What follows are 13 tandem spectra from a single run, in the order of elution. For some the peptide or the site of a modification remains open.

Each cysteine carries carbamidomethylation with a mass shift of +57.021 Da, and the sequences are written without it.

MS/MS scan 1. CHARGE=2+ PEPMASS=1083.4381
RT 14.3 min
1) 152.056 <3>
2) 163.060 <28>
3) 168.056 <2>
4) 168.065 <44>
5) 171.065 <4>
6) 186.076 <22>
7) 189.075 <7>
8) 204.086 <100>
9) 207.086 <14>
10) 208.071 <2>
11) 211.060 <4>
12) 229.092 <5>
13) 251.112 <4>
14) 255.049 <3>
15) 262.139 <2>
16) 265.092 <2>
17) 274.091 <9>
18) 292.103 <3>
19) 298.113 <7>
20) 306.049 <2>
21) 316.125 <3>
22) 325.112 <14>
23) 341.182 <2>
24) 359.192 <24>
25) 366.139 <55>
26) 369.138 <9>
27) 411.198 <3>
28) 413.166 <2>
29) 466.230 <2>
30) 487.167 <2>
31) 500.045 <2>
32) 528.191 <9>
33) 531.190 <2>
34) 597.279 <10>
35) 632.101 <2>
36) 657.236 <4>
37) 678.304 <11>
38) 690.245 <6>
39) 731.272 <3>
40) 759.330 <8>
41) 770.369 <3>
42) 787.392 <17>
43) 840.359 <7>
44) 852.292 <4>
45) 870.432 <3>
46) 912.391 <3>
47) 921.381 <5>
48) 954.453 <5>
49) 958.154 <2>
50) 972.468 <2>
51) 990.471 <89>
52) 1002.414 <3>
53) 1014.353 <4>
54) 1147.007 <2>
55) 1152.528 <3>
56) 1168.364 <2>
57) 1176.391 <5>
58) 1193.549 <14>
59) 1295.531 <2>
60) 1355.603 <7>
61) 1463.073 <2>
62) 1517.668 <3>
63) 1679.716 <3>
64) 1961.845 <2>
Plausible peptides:
1. NNSIPDK carrying about 1378 Da of N-glycan of unsettled composition, fairly high
Marked peaks: 262.139 is y2 | 359.192 is y3 | 229.092 is b2 | 316.125 is b3 | 341.182 is y3-H2O | 298.113 is b3-H2O | 411.198 is b4-H2O | 168.065 is ox HexNAc-2H2O | 186.076 is ox HexNAc-H2O | 204.086 is ox HexNAc | 366.139 is ox HexHexNAc | 528.191 is ox Hex2HexNAc | 597.279 is Y2²⁺ | 678.304 is Y3²⁺ | 759.330 is Y4²⁺ | 787.392 is Y0 | 840.359 is Y5²⁺ | 990.471 is Y1 | 1193.549 is Y2 | 1355.603 is Y3 | 1517.668 is Y4 | 1679.716 is Y5

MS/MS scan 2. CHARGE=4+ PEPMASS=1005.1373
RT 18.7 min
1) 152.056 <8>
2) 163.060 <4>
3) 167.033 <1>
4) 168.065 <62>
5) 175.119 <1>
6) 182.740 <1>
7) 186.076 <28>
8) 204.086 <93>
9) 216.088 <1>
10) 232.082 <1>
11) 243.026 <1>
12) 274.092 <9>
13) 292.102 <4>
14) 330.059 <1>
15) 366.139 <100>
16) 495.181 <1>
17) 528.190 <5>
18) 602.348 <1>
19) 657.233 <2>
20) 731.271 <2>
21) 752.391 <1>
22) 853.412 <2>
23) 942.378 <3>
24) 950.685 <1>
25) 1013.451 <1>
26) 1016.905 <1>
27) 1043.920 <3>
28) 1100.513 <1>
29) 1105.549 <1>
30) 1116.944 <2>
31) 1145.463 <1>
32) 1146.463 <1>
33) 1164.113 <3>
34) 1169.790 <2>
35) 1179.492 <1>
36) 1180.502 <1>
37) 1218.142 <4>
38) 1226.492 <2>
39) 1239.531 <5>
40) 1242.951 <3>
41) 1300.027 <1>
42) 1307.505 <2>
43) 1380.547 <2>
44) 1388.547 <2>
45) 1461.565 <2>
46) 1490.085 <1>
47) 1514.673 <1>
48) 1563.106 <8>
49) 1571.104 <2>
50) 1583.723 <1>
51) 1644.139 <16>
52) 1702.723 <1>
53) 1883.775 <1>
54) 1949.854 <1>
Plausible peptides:
1. GPNCSEPECPGNCHLR, glycosylated (about 2134 Da of glycan, composition uncertain), fairly high
Marked peaks: 175.119 is y1 | 853.412 is y7 | 1013.451 is y8 | 1239.531 is y10 | 168.065 is ox HexNAc-2H2O | 186.076 is ox HexNAc-H2O | 204.086 is ox HexNAc | 366.139 is ox HexHexNAc | 528.190 is ox Hex2HexNAc | 942.378 is Y0²⁺ | 1043.920 is Y1²⁺ | 1116.944 is Y1+Fuc²⁺ | 1145.463 is Y2²⁺ | 1226.492 is Y3²⁺ | 1307.505 is Y4²⁺ | 1388.547 is Y5²⁺ | 1883.775 is Y0

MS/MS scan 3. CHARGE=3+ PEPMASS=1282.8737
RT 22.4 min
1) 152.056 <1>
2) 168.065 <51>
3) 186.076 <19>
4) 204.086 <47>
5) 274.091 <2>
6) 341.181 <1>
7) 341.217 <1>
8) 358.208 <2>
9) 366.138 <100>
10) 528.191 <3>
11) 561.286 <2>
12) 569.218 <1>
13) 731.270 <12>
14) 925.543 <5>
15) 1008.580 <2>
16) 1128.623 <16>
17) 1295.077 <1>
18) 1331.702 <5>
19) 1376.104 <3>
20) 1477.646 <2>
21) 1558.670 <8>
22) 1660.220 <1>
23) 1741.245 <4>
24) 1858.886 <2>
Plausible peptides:
1. LLNINPNK, glycosylated (about 2920 Da of glycan, composition uncertain), taking the precursor as the M+1 isotope peak, fairly high
Marked peaks: 358.208 is y3 | 341.217 is b3 | 341.181 is y3-NH3 | 168.065 is ox HexNAc-2H2O | 186.076 is ox HexNAc-H2O | 204.086 is ox HexNAc | 274.091 is ox NeuAc-H2O | 366.138 is ox HexHexNAc | 528.191 is ox Hex2HexNAc | 925.543 is Y0 | 1128.623 is Y1 | 1331.702 is Y2

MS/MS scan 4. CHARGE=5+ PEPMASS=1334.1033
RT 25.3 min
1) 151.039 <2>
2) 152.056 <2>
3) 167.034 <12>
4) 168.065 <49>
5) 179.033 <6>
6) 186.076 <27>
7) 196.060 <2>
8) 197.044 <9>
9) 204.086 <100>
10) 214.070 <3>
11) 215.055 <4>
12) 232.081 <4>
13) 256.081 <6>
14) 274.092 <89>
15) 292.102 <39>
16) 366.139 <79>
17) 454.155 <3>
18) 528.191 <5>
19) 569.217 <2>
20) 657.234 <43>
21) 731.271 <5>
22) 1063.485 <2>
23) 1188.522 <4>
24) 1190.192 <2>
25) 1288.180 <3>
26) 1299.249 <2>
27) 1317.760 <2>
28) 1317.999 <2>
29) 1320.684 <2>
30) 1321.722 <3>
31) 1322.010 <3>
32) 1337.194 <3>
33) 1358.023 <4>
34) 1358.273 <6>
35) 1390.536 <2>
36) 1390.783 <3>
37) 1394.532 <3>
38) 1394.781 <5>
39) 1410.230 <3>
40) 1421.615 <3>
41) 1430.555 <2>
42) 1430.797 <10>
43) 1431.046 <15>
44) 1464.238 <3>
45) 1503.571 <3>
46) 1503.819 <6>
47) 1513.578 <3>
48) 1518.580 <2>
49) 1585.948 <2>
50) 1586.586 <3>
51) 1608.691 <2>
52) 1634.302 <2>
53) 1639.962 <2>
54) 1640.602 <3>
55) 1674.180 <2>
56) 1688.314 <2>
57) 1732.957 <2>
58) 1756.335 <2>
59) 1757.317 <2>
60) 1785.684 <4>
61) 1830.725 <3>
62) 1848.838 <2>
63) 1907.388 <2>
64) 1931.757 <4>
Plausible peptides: unknown

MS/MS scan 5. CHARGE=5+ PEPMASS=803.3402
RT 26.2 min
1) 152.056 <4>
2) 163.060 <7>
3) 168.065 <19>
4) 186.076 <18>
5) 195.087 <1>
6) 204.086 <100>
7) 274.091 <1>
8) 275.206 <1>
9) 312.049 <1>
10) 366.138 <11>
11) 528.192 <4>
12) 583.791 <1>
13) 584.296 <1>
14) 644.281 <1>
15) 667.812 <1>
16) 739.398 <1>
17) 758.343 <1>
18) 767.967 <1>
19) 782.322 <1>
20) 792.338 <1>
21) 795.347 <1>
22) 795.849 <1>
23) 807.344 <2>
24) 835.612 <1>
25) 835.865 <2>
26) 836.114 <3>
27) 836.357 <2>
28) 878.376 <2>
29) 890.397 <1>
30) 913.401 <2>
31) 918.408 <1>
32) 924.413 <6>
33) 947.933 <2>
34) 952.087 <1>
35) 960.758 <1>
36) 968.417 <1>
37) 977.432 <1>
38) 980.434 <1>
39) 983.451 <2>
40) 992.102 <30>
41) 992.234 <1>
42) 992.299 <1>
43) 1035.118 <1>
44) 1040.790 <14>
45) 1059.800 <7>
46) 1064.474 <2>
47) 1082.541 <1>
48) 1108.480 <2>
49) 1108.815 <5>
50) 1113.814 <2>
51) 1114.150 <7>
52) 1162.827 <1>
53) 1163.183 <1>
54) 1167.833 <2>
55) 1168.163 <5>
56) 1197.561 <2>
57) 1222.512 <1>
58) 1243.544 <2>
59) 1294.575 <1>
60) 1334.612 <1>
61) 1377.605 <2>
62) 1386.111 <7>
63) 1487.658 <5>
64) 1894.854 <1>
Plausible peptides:
1. N(+1241.45)ATYGHYAPGEEFHDVEDAETYKK, fairly high
Modifications: an N-glycan of composition HexNAc3Hex3Fuc1 on N1
Chemical formula: C171H250N34O77
Monoisotopic mass: 4011.6692 Da
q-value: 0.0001
Order not fixed by the main ion series: N1-H6, P9-F13, E17-D18, A19-Y22
Marked peaks: 275.206 is y2 | 739.398 is y6 | 983.451 is y8 | 1082.541 is y9 | 1197.561 is y10 | 1334.612 is y11 | 667.812 is y11²⁺ | 1064.474 is y18²⁺ | 644.281 is b6 | 807.344 is b7 | 878.376 is b8 | 890.397 is y15-NH3²⁺ | 836.357 is b15-H2O²⁺ | 168.065 is ox HexNAc-2H2O | 186.076 is ox HexNAc-H2O | 204.086 is ox HexNAc | 366.138 is ox HexHexNAc | 528.192 is ox Hex2HexNAc | 835.612 is Y3⁴⁺ | 924.413 is Y0³⁺ | 992.102 is Y1³⁺ | 1040.790 is Y1+Fuc³⁺ | 1059.800 is Y2³⁺ | 1108.480 is Y2+Fuc³⁺ | 1113.814 is Y3³⁺ | 1167.833 is Y4³⁺ | 1386.111 is Y0²⁺ | 1487.658 is Y1²⁺ | 195.087 is int. GH | 835.865 is Y3⁴⁺+i | 836.114 is Y3⁴⁺+2i | 1108.815 is Y2+Fuc³⁺+i | 1114.150 is Y3³⁺+i | 1168.163 is Y4³⁺+i

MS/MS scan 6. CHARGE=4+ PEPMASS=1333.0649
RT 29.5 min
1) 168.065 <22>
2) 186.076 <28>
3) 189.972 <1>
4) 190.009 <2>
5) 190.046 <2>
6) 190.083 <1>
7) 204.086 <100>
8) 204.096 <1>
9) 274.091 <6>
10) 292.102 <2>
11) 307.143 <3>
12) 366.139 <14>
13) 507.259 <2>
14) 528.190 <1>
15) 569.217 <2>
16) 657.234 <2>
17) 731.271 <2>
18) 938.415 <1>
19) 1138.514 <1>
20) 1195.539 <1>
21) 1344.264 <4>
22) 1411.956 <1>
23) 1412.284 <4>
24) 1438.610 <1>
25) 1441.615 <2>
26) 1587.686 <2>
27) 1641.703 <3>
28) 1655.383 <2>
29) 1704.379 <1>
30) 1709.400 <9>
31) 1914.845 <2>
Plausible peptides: unknown

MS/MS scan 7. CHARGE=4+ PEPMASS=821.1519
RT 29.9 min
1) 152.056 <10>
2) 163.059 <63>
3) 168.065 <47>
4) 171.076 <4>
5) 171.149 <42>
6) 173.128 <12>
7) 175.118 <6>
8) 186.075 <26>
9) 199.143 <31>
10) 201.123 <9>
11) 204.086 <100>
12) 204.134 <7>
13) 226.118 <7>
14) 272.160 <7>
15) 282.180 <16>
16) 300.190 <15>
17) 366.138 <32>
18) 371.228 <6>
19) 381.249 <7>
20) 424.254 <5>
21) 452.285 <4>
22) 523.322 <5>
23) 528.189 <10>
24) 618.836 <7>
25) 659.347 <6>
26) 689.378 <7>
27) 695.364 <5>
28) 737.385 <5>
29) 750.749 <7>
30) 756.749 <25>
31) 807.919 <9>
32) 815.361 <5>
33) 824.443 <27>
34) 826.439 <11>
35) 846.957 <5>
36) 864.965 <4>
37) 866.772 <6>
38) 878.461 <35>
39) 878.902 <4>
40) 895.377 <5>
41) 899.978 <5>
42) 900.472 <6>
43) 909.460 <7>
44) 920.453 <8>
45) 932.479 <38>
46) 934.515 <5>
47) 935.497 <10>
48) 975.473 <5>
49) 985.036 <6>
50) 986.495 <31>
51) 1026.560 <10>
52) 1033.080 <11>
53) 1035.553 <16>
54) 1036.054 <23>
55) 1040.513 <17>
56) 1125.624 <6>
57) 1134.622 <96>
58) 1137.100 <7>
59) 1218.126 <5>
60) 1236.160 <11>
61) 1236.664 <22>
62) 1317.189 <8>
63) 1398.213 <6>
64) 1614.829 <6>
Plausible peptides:
1. VVTVAALGTN(+1216.42)ISIHKDEIGK, fairly high
Modifications: an N-glycan of composition HexNAc2Hex5 on N10
Chemical formula: C137H233N27O64
Monoisotopic mass: 3280.5808 Da
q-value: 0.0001
Order not fixed by the main ion series: V4-I11, S12-I13, K15-I18, G19-K20
Marked peaks: 204.134 is y2 | 689.378 is y6 | 826.439 is y7 | 1026.560 is y9 | 199.143 is b2 | 300.190 is b3 | 1236.664 is y11-NH3 | 618.836 is y11-NH3²⁺ | 282.180 is b3-H2O | 381.249 is b4-H2O | 452.285 is b5-H2O | 523.322 is b6-H2O | 171.149 is a2 | 168.065 is ox HexNAc-2H2O | 186.075 is ox HexNAc-H2O | 204.086 is ox HexNAc | 366.138 is ox HexHexNAc | 528.189 is ox Hex2HexNAc | 756.749 is Y1³⁺ | 824.443 is Y2³⁺ | 878.461 is Y3³⁺ | 932.479 is Y4³⁺ | 986.495 is Y5³⁺ | 1033.080 is Y0²⁺ | 1134.622 is Y1²⁺ | 1236.160 is Y2²⁺ | 1317.189 is Y3²⁺ | 1398.213 is Y4²⁺ | 173.128 is int. VT-CO | 201.123 is int. VT | 272.160 is int. TVA | 371.228 is int. VTVA

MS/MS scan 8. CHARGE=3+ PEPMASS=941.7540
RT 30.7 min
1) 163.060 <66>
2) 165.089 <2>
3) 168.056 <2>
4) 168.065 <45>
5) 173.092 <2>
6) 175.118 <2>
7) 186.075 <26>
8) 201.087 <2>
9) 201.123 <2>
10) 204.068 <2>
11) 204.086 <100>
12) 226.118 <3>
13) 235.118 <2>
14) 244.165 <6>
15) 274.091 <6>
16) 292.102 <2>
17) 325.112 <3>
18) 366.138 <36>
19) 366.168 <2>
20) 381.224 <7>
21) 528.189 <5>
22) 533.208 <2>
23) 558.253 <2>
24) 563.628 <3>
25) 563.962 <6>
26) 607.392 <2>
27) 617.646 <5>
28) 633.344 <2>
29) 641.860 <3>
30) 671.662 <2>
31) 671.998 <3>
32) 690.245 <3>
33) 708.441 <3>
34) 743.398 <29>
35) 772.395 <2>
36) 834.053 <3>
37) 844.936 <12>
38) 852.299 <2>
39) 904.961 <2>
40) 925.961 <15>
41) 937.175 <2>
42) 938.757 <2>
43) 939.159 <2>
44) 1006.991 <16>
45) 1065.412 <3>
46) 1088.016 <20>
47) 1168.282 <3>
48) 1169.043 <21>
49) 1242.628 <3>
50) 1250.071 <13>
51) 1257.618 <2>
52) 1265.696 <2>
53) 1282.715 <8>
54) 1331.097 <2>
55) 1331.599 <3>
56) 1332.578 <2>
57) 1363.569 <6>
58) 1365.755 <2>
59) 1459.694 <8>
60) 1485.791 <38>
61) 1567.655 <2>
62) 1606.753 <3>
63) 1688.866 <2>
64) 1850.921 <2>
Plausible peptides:
1. AEFNITLIHPK with an N-glycan of about 1541 Da, composition not settled, fairly high
Marked peaks: 244.165 is y2 | 381.224 is y3 | 607.392 is y5 | 708.441 is y6 | 201.087 is b2 | 558.253 is b5-NH3 | 173.092 is a2 | 168.065 is ox HexNAc-2H2O | 186.075 is ox HexNAc-H2O | 204.086 is ox HexNAc | 366.138 is ox HexHexNAc | 528.189 is ox Hex2HexNAc | 563.628 is Y2³⁺ | 617.646 is Y3³⁺ | 641.860 is Y0²⁺ | 671.662 is Y4³⁺ | 743.398 is Y1²⁺ | 844.936 is Y2²⁺ | 925.961 is Y3²⁺ | 1006.991 is Y4²⁺ | 1088.016 is Y5²⁺ | 1282.715 is Y0 | 1485.791 is Y1 | 1688.866 is Y2 | 1850.921 is Y3 | 235.118 is int. HP | 563.962 is Y2³⁺+i | 671.998 is Y4³⁺+i

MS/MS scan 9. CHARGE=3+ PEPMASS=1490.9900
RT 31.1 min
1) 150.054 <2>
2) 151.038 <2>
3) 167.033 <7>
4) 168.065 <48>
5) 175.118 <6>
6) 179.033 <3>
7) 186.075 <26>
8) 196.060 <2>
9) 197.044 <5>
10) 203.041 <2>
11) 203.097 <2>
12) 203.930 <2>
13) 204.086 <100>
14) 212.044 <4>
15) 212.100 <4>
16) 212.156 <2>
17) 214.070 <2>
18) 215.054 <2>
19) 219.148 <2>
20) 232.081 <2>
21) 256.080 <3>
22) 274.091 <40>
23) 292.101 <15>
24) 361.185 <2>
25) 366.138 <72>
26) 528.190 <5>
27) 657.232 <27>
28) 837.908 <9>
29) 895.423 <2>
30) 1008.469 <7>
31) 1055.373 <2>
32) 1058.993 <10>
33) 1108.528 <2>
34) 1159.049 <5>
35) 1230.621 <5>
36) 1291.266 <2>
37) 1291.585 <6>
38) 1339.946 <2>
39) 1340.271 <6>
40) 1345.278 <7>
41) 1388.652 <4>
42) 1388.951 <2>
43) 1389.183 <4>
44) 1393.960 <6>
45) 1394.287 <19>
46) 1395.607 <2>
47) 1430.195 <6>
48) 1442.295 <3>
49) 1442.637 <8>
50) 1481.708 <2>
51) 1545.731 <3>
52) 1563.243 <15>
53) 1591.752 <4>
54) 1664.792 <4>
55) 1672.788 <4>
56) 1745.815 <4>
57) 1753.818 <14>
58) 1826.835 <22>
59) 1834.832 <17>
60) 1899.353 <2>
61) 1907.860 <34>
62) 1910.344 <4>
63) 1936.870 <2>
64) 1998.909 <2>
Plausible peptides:
1. FVNVTVTPEDQCRPNNVCTGVLTR with an N-glycan of composition HexNAc3Hex4Fuc1NeuAc1 (+1694.603 Da) (unlocalised), fairly high
Marked peaks: 175.118 is y1 | 837.908 is y14²⁺ | 895.423 is y15²⁺ | 1008.469 is y17²⁺ | 1058.993 is y18²⁺ | 1108.528 is y19²⁺ | 1159.049 is y20²⁺ | 361.185 is b3 | 1998.909 is y17-NH3 | 219.148 is a2 | 168.065 is ox HexNAc-2H2O | 186.075 is ox HexNAc-H2O | 204.086 is ox HexNAc | 274.091 is ox NeuAc-H2O | 292.101 is ox NeuAc | 366.138 is ox HexHexNAc | 528.190 is ox Hex2HexNAc | 657.232 is ox HexHexNAcNeuAc | 1563.243 is Y1+Fuc²⁺ | 1591.752 is Y2²⁺ | 1664.792 is Y2+Fuc²⁺ | 1672.788 is Y3²⁺ | 1753.818 is Y4²⁺ | 1834.832 is Y5²⁺ | 212.100 is int. PN

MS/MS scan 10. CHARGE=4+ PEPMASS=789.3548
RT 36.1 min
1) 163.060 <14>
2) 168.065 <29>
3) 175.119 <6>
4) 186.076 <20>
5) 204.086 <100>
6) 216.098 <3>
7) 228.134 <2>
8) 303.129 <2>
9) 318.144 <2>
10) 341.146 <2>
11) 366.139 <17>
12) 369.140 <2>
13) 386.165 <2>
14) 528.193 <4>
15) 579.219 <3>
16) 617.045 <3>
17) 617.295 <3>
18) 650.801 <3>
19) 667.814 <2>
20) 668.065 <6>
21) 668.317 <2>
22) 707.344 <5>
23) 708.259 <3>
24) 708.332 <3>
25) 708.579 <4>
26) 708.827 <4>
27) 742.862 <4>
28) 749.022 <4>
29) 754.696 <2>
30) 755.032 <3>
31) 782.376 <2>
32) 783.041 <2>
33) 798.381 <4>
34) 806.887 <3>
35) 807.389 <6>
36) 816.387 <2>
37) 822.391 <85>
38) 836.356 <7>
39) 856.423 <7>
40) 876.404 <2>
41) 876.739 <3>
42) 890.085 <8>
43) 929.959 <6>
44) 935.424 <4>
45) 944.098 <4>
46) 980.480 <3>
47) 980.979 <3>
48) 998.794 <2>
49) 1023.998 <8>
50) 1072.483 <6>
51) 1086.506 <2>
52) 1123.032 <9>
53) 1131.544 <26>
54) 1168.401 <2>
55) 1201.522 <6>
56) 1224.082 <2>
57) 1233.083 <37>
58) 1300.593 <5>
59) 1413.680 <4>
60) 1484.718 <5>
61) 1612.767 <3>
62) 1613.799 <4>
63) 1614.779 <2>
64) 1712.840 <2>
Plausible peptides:
1. TN(+892.32)STFVQALVEHVKEECDR, fairly high
Modifications: an N-glycan of composition HexNAc2Hex3 on N2
Chemical formula: C129H208N30O59S
Monoisotopic mass: 3153.3919 Da
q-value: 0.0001
Order not fixed by the main ion series: T1-N2, E16-D18
Marked peaks: 175.119 is y1 | 579.219 is y4 | 708.259 is y5 | 836.356 is y6 | 935.424 is y7 | 1072.483 is y8 | 1201.522 is y9 | 1300.593 is y10 | 650.801 is y10²⁺ | 1413.680 is y11 | 707.344 is y11²⁺ | 1484.718 is y12 | 742.862 is y12²⁺ | 1612.767 is y13 | 806.887 is y13²⁺ | 856.423 is y14²⁺ | 929.959 is y15²⁺ | 980.480 is y16²⁺ | 1023.998 is y17²⁺ | 216.098 is b2 | 303.129 is b3 | 798.381 is y13-NH3²⁺ | 386.165 is b4-H2O | 168.065 is ox HexNAc-2H2O | 186.076 is ox HexNAc-H2O | 204.086 is ox HexNAc | 366.139 is ox HexHexNAc | 528.193 is ox Hex2HexNAc | 617.045 is Y1⁴⁺ | 667.814 is Y2⁴⁺ | 708.332 is Y3⁴⁺ | 754.696 is Y0³⁺ | 822.391 is Y1³⁺ | 890.085 is Y2³⁺ | 944.098 is Y3³⁺ | 1131.544 is Y0²⁺ | 1233.083 is Y1²⁺ | 228.134 is int. VQ | 617.295 is Y1⁴⁺+i | 708.579 is Y3⁴⁺+i | 708.827 is Y3⁴⁺+2i | 755.032 is Y0³⁺+i | 807.389 is y13²⁺+i | 980.979 is y16²⁺+i

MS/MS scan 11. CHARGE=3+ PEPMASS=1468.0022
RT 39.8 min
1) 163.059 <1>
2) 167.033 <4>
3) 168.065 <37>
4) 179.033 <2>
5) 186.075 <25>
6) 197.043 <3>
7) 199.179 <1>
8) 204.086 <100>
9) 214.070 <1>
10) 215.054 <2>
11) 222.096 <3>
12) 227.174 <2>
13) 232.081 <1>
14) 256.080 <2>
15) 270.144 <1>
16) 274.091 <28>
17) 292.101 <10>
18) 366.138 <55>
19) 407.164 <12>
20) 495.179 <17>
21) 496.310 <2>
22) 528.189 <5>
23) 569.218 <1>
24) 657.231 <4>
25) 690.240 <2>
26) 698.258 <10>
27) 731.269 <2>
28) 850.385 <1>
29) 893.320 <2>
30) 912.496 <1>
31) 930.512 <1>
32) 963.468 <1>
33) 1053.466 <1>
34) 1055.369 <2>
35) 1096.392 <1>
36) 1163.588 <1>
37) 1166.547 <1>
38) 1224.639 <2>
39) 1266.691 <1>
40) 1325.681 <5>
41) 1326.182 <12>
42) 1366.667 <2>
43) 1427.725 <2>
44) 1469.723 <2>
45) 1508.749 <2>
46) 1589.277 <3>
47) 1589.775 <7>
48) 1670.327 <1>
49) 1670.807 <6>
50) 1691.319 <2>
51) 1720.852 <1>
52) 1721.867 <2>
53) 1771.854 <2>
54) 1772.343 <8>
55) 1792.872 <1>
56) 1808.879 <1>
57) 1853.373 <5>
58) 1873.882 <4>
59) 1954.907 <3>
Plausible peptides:
1. LLISSLSESPASVSILSQADN(+1954.70)TSK, fairly high
Modifications: an N-glycan of composition HexNAc5Hex4NeuAc1 on N21
Chemical formula: C179H301N33O93
Monoisotopic mass: 4400.9838 Da
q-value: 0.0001
Order not fixed by the main ion series: I3-S9, P10-V13, S14-I15, S17-K24
Marked peaks: 850.385 is y8 | 963.468 is y9 | 1163.588 is y11 | 227.174 is b2 | 930.512 is b9 | 496.310 is b5-H2O | 912.496 is b9-H2O | 1266.691 is b13-H2O | 199.179 is a2 | 168.065 is ox HexNAc-2H2O | 186.075 is ox HexNAc-H2O | 204.086 is ox HexNAc | 274.091 is ox NeuAc-H2O | 292.101 is ox NeuAc | 366.138 is ox HexHexNAc | 528.189 is ox Hex2HexNAc | 657.231 is ox HexHexNAcNeuAc | 1325.681 is Y1²⁺ | 1589.277 is Y4²⁺ | 1326.182 is Y1²⁺+i | 1589.775 is Y4²⁺+i

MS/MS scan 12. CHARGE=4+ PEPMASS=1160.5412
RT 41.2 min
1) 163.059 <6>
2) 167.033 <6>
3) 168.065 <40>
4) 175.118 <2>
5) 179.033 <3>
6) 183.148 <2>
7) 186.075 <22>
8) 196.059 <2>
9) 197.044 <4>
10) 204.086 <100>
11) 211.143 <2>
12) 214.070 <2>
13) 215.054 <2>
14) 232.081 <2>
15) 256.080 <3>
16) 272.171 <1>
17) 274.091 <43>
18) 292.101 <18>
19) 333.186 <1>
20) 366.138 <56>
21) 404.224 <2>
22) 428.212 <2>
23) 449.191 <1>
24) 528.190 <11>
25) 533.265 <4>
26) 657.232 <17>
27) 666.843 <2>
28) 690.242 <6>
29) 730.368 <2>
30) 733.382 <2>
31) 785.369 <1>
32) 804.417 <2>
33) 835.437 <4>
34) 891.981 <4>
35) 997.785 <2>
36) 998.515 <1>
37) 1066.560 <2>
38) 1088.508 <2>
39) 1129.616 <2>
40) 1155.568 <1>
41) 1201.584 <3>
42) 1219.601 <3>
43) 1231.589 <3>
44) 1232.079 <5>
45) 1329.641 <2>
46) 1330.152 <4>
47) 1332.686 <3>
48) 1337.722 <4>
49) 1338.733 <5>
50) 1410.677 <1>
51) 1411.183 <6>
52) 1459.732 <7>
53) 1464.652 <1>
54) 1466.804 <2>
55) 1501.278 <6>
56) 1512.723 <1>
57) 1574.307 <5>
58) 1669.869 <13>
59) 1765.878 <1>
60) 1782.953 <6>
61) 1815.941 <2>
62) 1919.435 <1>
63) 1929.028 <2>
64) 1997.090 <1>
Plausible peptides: unassigned

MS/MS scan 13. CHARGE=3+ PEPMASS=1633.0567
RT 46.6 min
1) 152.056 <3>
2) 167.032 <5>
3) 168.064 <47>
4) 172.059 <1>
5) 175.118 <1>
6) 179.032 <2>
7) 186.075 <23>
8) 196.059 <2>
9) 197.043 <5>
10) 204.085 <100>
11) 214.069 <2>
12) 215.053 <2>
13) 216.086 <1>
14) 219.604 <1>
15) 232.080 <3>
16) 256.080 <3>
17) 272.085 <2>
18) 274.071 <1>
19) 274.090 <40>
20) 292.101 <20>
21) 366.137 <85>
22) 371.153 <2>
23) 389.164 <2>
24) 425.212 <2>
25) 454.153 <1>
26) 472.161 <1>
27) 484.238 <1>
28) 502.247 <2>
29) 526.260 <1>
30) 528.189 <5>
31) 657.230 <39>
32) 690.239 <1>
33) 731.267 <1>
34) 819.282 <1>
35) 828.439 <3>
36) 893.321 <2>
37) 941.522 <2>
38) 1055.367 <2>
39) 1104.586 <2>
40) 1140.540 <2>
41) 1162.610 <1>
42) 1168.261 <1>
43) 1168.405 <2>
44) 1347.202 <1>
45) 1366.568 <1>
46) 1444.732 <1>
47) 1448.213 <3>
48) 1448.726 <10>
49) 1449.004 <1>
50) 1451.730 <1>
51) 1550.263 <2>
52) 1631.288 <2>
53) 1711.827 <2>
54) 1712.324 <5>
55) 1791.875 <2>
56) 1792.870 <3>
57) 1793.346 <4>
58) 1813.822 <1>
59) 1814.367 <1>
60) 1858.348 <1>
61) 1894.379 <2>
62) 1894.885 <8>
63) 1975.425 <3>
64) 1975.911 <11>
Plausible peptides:
1. SDSVILNVLYGPDAPTISPLN(+2204.77)TSYR, fairly high
Modifications: an N-glycan of composition HexNAc4Hex5NeuAc2 on N21
Chemical formula: C204H326N36O101
Monoisotopic mass: 4896.1480 Da
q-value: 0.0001
Order not fixed by the main ion series: S1-V4, L6-V8, G11-A14, P15-N21, S23-Y24
Marked peaks: 175.118 is y1 | 425.212 is y3 | 526.260 is y4 | 389.164 is b4 | 502.247 is b5 | 828.439 is b8 | 941.522 is b9 | 1104.586 is b10 | 1444.732 is b14 | 272.085 is b3-H2O | 371.153 is b4-H2O | 484.238 is b5-H2O | 168.064 is ox HexNAc-2H2O | 186.075 is ox HexNAc-H2O | 204.085 is ox HexNAc | 274.090 is ox NeuAc-H2O | 292.101 is ox NeuAc | 366.137 is ox HexHexNAc | 528.189 is ox Hex2HexNAc | 657.230 is ox HexHexNAcNeuAc | 1448.213 is Y1²⁺ | 1711.827 is Y4²⁺ | 1448.726 is Y1²⁺+i | 1712.324 is Y4²⁺+i

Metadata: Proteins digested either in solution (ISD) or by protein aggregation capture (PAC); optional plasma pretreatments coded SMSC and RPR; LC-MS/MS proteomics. The peptides come from proteins digested with trypsin. The experiment used HCD for fragmentation.